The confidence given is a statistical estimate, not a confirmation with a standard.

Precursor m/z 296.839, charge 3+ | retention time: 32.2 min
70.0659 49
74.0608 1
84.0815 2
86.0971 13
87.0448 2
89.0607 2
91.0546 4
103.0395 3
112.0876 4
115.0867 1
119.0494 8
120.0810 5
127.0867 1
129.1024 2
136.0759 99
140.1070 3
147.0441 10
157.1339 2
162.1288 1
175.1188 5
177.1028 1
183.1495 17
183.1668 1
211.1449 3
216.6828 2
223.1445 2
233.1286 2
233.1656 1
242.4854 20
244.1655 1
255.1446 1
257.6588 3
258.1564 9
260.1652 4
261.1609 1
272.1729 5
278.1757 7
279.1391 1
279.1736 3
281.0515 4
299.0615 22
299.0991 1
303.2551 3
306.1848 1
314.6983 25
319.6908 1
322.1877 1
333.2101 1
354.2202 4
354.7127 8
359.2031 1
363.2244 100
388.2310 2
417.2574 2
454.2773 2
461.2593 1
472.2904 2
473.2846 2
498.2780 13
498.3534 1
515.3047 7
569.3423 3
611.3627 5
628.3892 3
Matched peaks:
mz,ion
175.1188,y1
272.1729,y2
515.3047,y4
258.1564,y4²⁺
628.3892,y5
314.6983,y5²⁺
363.2244,y6²⁺
242.4854,y6³⁺
255.1446,y2-NH3
498.2780,y4-NH3
611.3627,y5-NH3
306.1848,y5-NH3²⁺
354.2202,y6-H2O²⁺
354.7127,y6-NH3²⁺
233.1286,a2
183.1495,int PI-CO
211.1449,int PI
454.2773,int PISR
70.0659,imm P
86.0971,imm L/I
112.0876,imm R-NH3
136.0759,imm Y
Candidate sequences: {"YPISRPR": "secure, 99%"}
Modifications: none; Formula: C40H65N13O10; Calculated monoisotopic mass: 887.4977 Da; Intensity explained: 76%; Bonds covered: 5 of 6; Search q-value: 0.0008; Species: Homo sapiens; Observed mass: 887.495 Da

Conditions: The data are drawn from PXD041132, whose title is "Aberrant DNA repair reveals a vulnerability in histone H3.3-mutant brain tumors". Sample origin: Homo sapiens. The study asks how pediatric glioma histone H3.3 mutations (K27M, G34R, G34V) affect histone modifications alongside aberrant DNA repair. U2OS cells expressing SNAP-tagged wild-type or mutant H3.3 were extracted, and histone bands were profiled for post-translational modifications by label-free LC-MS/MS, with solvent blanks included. Sample conditions: strain: U2OS; material: cells (histone gel bands from total extract). Protein digestion was performed with trypsin. Spectra were recorded on Q Exactive HF using HCD fragmentation.